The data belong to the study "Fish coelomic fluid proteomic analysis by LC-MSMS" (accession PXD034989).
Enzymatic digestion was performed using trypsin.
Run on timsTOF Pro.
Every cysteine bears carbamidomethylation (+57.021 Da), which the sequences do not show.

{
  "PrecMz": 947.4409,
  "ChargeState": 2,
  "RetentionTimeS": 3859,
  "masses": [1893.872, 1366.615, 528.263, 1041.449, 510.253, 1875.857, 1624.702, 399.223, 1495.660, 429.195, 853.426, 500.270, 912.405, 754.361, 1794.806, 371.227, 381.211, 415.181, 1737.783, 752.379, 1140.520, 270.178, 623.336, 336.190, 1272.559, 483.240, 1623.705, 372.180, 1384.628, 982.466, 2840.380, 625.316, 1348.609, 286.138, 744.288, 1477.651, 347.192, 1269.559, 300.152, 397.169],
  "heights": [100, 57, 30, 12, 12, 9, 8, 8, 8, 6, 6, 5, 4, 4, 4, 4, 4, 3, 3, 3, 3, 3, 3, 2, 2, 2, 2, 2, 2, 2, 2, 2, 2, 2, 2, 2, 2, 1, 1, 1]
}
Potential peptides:
- VGIEEPEVECEIYEAK	confident, 99%
Modified residues: only the fixed ones | Formula: C82H128N18O31S | Precursor neutral mass: 1892.867 Da | Order not fixed by the main ion series: E14-K16
What each peak is: y3 at 347.192 | y4 at 510.253 | y5 at 623.336 | y6 at 752.379 | y7 at 912.405 | y8 at 1041.449 | y9 at 1140.520 | y10 at 1269.559 | y11 at 1366.615 | y12 at 1495.660 | y13 at 1624.702 | y14 at 1737.783 | y15 at 1794.806 | b3 at 270.178 | b4 at 399.223 | b5 at 528.263 | b6 at 625.316 | b7 at 754.361 | b8 at 853.426 | b9 at 982.466 | b12 at 1384.628 | y11-H2O at 1348.609 | y12-H2O at 1477.651 | b4-H2O at 381.211 | a4 at 371.227 | a5 at 500.270 | prec at 1893.872 | int GIE at 300.152 | int GIEE at 429.195 | int PEVECE at 744.288